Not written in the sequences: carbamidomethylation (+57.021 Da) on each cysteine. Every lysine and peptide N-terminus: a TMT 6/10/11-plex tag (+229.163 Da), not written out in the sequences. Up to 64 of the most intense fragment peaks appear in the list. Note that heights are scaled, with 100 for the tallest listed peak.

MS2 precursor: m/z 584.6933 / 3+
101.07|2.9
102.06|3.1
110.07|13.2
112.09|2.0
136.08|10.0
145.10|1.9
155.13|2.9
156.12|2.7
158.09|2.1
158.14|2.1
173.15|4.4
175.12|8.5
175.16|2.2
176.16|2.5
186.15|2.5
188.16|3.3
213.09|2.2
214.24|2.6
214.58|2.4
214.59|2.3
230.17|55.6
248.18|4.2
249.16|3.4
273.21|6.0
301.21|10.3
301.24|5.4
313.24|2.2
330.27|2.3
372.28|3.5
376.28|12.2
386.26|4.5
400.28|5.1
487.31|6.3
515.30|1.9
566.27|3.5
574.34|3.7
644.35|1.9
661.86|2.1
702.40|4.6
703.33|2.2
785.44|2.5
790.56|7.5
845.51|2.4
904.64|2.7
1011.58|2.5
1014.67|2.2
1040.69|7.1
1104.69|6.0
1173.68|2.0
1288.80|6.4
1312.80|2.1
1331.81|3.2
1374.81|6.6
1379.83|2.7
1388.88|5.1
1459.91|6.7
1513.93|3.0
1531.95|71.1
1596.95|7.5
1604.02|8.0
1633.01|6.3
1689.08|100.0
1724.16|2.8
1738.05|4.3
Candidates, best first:
- AVSSQM(+15.99)IGKK (good, 90%)
Mods: oxidation on M6; Calculated monoisotopic mass: 1751.0584 Da; Precursor error: -0.2 ppm; Share of listed intensity explained: 26%; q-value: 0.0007; Taxon: Homo sapiens; Precursor neutral mass: 1751.058 Da; Order not fixed by the main ion series: M6-I7, G8-K9
Marked peaks:
Imm-Q: 101.07
whole tag: 230.17
a1: 273.21
b1: 301.21
a2: 372.28
y1: 376.28
b2: 400.28
b3: 487.31
b4: 574.34
b5: 702.40
b6-CH4SO: 785.44
y3: 790.56
y8-CH4SO: 1288.80
b9-CH4SO: 1312.80

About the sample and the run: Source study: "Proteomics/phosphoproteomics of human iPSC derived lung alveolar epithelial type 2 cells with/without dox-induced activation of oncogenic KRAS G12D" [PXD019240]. Organism(s): Homo sapiens. Recorded for this sample: strain: iPSC line with NKX2-1 GFP and SFTPC tdTomato reporters; material: iPSC-derived alveolar epithelial type 2 cells; genotype: doxycycline-inducible KRAS G12D in AAVS1; extract: whole proteome; tmt mix: doxycycline vs vehicle. enzyme=trypsin. What were the spectra measured on? Q Exactive HF-X. Fragment peaks have been charge-reduced to 1+ wherever their charge could be determined.